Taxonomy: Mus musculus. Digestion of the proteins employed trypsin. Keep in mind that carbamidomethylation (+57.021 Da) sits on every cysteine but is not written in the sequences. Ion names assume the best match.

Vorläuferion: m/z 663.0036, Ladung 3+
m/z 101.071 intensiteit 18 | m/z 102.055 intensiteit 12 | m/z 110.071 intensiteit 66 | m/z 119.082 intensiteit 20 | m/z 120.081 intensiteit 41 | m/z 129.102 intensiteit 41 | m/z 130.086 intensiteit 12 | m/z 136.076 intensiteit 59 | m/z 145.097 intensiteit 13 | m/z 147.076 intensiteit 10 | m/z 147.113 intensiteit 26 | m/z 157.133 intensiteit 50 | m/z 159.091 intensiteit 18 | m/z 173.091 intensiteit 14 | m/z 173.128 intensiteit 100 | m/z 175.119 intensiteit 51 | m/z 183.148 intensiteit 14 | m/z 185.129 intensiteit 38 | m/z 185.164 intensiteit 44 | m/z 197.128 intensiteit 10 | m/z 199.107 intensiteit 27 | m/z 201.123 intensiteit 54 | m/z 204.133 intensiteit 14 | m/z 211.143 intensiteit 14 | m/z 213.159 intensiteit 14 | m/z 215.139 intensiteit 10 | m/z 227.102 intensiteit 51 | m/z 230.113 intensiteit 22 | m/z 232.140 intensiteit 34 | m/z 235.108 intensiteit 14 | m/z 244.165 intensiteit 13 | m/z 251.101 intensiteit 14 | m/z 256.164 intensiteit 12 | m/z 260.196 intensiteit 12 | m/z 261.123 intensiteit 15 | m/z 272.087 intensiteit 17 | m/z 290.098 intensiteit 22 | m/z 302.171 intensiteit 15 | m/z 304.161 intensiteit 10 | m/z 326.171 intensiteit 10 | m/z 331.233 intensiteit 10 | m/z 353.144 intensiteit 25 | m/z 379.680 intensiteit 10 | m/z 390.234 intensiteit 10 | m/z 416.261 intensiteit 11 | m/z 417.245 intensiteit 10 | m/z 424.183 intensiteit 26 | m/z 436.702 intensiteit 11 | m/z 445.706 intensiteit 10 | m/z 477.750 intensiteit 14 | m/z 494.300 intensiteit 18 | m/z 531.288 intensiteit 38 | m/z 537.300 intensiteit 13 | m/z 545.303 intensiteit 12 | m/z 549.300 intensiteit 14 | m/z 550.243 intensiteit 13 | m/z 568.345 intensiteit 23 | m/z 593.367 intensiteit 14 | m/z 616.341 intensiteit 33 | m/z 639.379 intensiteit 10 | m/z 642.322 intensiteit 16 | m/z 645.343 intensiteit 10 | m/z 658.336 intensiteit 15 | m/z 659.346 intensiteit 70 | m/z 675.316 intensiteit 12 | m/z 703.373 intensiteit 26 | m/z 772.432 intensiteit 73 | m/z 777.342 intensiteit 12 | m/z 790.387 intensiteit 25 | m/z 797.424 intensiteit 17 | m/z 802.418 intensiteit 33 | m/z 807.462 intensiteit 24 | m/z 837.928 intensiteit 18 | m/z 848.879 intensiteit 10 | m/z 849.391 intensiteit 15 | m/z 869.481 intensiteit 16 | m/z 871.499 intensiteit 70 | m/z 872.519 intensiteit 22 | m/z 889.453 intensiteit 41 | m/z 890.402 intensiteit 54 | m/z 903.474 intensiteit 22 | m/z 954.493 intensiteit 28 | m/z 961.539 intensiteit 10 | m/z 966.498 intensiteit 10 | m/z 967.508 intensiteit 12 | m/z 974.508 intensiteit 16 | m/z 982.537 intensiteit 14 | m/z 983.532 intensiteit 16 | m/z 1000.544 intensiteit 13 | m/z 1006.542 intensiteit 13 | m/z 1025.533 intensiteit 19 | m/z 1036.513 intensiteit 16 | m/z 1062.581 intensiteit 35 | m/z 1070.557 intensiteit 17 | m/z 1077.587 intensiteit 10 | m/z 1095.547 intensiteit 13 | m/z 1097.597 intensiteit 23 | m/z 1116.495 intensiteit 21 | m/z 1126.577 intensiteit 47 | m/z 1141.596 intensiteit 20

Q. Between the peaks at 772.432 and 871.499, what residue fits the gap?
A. Observed difference: 99.067. Matching residue: valine (V). Residue mass: 99.068.

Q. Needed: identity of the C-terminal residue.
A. That is arginine (R).

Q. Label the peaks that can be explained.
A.
101.071,immonium Q
102.055,immonium E
136.076,immonium Y
175.119,y1
183.148,a2
211.143,b2
304.161,y2
326.171,PEV internal
417.245,y3
531.288,y4
549.300,y9++
642.322,y5-NH3
659.346,y5
675.316,b6
772.432,y6
871.499,y7
890.402,b8
982.537,y8-H2O
983.532,y8-H2O M+1
1000.544,y8
1097.597,y9
1116.495,b10

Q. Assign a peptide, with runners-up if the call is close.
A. IPYPGM[+15.9949]TNPEVIQNLER, probability 99%